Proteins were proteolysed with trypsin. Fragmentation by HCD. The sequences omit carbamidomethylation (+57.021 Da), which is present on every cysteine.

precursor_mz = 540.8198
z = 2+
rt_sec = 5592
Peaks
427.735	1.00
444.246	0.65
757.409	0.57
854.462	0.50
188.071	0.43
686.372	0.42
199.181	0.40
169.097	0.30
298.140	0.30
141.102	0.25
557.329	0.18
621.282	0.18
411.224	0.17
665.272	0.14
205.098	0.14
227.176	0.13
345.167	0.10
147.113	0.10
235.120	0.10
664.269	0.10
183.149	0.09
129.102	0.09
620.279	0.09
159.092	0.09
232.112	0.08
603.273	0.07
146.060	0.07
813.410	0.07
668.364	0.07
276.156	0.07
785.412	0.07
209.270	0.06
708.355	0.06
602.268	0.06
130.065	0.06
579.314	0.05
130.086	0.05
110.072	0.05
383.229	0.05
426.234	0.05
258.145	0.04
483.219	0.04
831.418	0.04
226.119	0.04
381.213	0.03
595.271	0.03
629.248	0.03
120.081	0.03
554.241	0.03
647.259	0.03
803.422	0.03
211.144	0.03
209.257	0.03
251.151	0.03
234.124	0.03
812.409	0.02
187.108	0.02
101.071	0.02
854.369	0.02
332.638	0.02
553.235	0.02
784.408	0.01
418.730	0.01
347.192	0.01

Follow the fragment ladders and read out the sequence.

The uncharged mass of the precursor at m/z 540.8198 (2+) is 1079.625 Da.

y ladder, starting at 19.018 for water plus a proton, read from the C-terminus:
y1 147.113: +128.095 = K
y2 276.156: +129.043 = E
y3 347.192: +71.036 = A
y4 444.246: +97.054 = P
y5 557.329: +113.083 = L/I
y6 686.372: +129.043 = maybe E
y7 757.409: +71.037 = A
y8 854.462: +97.053 = P
The whole peptide (MH+) lies 226.17 above the last y ion, matching maybe L/I + L/I

Putting the steps together: (226.17 Da)PA(129.043 Da)LPAEK. This is not a full sequence. Each L may be isoleucine.

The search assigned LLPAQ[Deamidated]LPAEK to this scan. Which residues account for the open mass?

LL weighs 226.168, for the gap of 226.17.
Q[Deamidated] weighs 129.043, for the gap of 129.043.
Whole peptide: calculated 1079.623 Da, measured 1079.625.

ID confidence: 0.99
Annotated peaks:
mz,ion
129.102,y1-H2O
130.086,y1-NH3
141.102,int(PA-CO)
147.113,y1
169.097,int(PA)
183.149,int(LP-CO)
199.181,a2
211.144,int(LP)
227.176,b2
258.145,y2-H2O
276.156,y2
298.140,int(PAQ[Deamidated])
347.192,y3
411.224,int(LPAQ[Deamidated])
418.730,y8-H2O++
426.234,y4-H2O
427.735,y8++
444.246,y4
557.329,y5
579.314,int(PAQ[Deamidated]LPA)
668.364,y6-H2O
686.372,y6
757.409,y7
854.462,y8